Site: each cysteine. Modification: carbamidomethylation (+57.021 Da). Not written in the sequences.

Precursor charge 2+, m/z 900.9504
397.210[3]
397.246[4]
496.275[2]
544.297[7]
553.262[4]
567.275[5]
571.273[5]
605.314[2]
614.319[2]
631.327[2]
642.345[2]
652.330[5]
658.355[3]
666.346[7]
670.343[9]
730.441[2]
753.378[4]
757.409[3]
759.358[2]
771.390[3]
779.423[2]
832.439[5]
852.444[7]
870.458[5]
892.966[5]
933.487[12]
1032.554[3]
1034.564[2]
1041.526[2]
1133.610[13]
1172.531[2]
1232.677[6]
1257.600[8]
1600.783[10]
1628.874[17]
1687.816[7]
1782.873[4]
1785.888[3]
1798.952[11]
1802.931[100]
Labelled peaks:
y4: 567.275
y5: 666.346
y6: 779.423
y8: 1041.526
y10: 1257.600
y12: 1600.783
y13: 1687.816
b4: 544.297
b5: 631.327
b3-H2O: 397.246
Best candidate: ISK[hydroxyisobutyryl]ESEDFIVEQYK (probable)
Elemental formula: C81H125N17O29
Backbone bonds with an ion: 8 of 13
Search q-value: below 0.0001
Precursor neutral mass: 1799.886 Da

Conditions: Species of origin: Mus musculus. Sample conditions: material: kidney. The digestion used trypsin. The peptides were measured on timsTOF Pro. Multiply charged fragments may be listed at their singly charged m/z, since the data were charge-deconvoluted.